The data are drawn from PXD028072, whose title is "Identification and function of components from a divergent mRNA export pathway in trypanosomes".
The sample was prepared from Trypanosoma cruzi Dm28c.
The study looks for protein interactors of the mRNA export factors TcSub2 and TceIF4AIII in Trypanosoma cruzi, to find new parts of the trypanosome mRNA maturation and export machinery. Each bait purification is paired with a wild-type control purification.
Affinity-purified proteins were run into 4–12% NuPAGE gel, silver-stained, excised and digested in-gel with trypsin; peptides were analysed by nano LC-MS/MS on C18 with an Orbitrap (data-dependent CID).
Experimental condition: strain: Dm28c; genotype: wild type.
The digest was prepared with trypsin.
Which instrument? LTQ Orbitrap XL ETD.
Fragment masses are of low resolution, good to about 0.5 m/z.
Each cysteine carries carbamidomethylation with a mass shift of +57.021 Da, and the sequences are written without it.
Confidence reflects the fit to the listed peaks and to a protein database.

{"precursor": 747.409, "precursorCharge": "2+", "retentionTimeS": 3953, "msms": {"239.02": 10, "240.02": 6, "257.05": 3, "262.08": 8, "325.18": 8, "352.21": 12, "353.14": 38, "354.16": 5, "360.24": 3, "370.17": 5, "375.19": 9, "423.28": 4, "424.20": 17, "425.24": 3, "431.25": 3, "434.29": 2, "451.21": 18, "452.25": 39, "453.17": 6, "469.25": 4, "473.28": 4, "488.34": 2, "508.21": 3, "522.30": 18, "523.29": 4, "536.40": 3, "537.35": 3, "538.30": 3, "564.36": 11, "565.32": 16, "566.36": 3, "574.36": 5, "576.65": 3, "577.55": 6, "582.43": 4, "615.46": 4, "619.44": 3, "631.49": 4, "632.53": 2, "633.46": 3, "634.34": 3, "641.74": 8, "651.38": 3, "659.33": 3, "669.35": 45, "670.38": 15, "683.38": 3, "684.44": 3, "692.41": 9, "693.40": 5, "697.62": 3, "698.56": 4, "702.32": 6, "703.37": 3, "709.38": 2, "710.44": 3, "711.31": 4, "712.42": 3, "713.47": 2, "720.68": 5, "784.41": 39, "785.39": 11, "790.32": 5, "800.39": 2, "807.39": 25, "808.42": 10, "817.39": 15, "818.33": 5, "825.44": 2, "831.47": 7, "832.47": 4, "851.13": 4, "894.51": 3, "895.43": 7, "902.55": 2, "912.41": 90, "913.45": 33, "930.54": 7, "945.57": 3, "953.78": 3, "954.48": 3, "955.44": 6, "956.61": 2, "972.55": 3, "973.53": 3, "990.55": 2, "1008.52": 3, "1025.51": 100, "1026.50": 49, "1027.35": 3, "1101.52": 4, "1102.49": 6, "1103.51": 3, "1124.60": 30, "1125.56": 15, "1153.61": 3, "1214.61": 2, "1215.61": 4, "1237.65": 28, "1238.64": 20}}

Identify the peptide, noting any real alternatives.
* QQLVIQDFFISR	almost certain, 99%

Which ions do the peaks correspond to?
y2	262.08
y3	375.19
y4	522.30
y5	669.35
y6	784.41
y7	912.41
y8	1025.51
y9	1124.60
y10	1237.65
b2	257.05
b3	370.17
b4	469.25
b5	582.43
b6	710.44
b7	825.44
b8	972.55
y5-H2O	651.38
y7-H2O	894.51
y7-NH3	895.43
y8-NH3	1008.52
b2-H2O	239.02
b3-H2O	352.21
b3-NH3	353.14
b4-H2O	451.21
b4-NH3	452.25
b5-H2O	564.36
b5-NH3	565.32
b6-H2O	692.41
b7-H2O	807.39
b8-H2O	954.48
b8-NH3	955.44
b9-H2O	1101.52
b9-NH3	1102.49
b10-H2O	1214.61
b10-NH3	1215.61
b3-NH3 M+1	354.16
b4-NH3 M+1	453.17
y4 M+1	523.29
b5-NH3 M+1	566.36
y5 M+1	670.38
y6 M+1	785.39
y7 M+1	913.45
b8-NH3 M+1	956.61
y8 M+1	1026.50
b9-NH3 M+1	1103.51
y9 M+1	1125.56
y10 M+1	1238.64

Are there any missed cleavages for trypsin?
There are none.